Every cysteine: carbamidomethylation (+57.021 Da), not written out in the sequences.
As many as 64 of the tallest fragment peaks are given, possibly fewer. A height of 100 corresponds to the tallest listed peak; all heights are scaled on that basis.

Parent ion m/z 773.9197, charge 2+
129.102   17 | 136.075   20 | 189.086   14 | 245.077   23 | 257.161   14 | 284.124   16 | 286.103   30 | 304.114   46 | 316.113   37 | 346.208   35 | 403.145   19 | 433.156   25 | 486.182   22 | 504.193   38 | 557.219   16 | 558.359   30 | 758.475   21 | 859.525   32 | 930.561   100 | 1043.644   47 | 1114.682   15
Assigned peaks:
y3: 346.208
y5: 558.359
y7: 758.475
y8: 859.525
y9: 930.561
b2: 189.086
y1-H2O: 129.102
y2-H2O: 257.161
Peptide call: TSEEAVATTVVLAQK [high]
Modified residues: none
Elemental formula: C66H115N17O25
Calculated mass: 1545.8250 Da
Error: -0.1 ppm
Intensity explained: 43%
Bond coverage: 6 of 14
Observed mass: 1545.825 Da

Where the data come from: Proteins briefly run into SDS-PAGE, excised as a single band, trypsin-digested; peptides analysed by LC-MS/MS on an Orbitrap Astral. The enzyme used for digestion was trypsin. What were the spectra measured on? Orbitrap Astral.